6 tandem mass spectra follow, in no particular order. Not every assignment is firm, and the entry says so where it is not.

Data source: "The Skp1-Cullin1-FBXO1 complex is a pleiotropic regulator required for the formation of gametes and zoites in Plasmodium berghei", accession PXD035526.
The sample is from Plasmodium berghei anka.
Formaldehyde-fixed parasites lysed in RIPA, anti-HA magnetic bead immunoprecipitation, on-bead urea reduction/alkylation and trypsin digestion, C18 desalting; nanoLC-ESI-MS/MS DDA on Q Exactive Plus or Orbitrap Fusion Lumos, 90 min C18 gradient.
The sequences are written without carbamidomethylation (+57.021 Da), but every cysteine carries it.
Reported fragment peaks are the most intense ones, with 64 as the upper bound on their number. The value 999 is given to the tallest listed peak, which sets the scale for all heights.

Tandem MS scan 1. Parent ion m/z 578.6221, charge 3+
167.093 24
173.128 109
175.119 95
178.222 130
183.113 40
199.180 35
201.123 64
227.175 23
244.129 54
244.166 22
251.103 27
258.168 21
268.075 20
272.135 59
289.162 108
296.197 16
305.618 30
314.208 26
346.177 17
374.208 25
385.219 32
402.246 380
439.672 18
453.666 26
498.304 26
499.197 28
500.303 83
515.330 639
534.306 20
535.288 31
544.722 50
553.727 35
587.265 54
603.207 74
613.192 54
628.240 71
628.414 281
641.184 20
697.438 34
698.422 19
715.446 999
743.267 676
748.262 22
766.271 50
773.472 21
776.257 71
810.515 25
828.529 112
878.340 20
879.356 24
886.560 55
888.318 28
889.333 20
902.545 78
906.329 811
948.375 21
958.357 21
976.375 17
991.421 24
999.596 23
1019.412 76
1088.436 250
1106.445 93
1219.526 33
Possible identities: no confident match
Neutral mass: 1732.844 Da

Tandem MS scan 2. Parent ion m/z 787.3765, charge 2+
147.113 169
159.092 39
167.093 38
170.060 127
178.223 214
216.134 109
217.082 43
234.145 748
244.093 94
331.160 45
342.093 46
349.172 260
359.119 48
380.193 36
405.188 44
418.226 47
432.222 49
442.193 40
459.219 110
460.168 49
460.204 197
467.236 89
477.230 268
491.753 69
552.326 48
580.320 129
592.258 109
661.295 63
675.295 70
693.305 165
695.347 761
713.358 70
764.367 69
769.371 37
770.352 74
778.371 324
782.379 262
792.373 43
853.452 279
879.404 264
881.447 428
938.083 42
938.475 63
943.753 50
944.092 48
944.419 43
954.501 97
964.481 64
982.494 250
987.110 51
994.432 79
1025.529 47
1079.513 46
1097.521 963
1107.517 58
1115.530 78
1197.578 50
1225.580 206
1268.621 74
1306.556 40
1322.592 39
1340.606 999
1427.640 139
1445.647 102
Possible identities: unassigned
Neutral mass: 1572.738 Da

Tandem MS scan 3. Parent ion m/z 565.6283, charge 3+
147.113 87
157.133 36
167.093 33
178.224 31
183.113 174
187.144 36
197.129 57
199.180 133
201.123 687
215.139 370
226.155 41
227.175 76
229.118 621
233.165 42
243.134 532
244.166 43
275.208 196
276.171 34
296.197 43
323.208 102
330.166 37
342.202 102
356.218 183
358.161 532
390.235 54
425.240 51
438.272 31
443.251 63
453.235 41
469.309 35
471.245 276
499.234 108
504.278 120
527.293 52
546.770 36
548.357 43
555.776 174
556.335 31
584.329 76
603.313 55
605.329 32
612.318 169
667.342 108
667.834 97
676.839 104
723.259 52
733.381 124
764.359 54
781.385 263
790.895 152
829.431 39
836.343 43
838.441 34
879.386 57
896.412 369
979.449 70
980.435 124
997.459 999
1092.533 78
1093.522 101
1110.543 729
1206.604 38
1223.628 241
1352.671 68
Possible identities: no confident match
Neutral mass: 1693.863 Da

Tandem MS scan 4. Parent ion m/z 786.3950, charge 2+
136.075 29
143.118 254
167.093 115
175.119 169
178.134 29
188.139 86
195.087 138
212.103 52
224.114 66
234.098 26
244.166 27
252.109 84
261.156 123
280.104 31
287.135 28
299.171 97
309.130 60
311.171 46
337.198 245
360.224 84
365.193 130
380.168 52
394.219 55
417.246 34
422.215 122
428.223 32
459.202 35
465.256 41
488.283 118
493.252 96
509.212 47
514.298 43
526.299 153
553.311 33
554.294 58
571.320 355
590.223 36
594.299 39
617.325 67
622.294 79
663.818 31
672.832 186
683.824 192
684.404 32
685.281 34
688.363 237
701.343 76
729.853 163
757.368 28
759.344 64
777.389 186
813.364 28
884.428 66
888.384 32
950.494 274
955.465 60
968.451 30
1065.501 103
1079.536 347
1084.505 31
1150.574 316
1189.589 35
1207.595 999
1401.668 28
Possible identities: none found
Neutral mass: 1570.775 Da

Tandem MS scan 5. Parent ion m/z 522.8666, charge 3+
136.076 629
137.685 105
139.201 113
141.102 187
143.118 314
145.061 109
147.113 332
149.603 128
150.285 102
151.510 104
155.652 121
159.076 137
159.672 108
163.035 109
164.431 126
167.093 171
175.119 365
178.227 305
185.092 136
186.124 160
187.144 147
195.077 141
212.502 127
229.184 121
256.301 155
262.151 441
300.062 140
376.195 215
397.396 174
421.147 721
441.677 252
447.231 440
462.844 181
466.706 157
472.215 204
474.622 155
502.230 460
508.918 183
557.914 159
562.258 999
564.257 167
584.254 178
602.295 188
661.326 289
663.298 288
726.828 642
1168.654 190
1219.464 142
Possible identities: unassigned
Neutral mass: 1565.578 Da

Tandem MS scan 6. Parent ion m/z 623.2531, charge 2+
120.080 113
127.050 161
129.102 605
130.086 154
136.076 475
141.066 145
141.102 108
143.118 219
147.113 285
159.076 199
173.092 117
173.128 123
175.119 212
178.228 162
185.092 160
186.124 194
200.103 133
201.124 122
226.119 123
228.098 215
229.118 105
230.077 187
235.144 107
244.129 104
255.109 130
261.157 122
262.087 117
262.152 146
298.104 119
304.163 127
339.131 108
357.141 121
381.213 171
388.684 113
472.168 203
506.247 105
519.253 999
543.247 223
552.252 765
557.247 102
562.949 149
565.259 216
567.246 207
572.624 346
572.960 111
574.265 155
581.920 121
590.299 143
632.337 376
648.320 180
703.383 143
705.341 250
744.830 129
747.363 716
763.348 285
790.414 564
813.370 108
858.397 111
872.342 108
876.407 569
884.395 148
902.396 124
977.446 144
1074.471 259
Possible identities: {"T[Phospho]STEDISQER": "about even, 60%", "TS[Phospho]TEDISQER": "about even, 40%"}
Localization is not certain.
Neutral mass: 1244.492 Da
Ion assignments, assuming the first:
120.080 113 unassigned
127.050 161 unassigned
129.102 605 unassigned
130.086 154 unassigned
136.076 475 unassigned
141.066 145 unassigned
141.102 108 unassigned
143.118 219 unassigned
147.113 285 unassigned
159.076 199 unassigned
173.092 117 unassigned
173.128 123 unassigned
175.119 212 y(1)
178.228 162 unassigned
185.092 160 unassigned
186.124 194 unassigned
200.103 133 unassigned
201.124 122 unassigned
226.119 123 unassigned
228.098 215 unassigned
229.118 105 unassigned
230.077 187 unassigned
235.144 107 unassigned
244.129 104 unassigned
255.109 130 unassigned
261.157 122 unassigned
262.087 117 unassigned
262.152 146 unassigned
298.104 119 unassigned
304.163 127 y(2)
339.131 108 unassigned
357.141 121 unassigned
381.213 171 unassigned
388.684 113 unassigned
472.168 203 unassigned
506.247 105 unassigned
519.253 999 y(4)
543.247 223 unassigned
552.252 765 unassigned
557.247 102 unassigned
562.949 149 unassigned
565.259 216 unassigned
567.246 207 unassigned
572.624 346 unassigned
572.960 111 unassigned
574.265 155 p-H3PO4²⁺
581.920 121 unassigned
590.299 143 unassigned
632.337 376 y(5)
648.320 180 unassigned
703.383 143 unassigned
705.341 250 unassigned
744.830 129 unassigned
747.363 716 y(6)
763.348 285 unassigned
790.414 564 unassigned
813.370 108 unassigned
858.397 111 y(7)-H2O
872.342 108 unassigned
876.407 569 y(7)
884.395 148 unassigned
902.396 124 unassigned
977.446 144 y(8)
1074.471 259 unassigned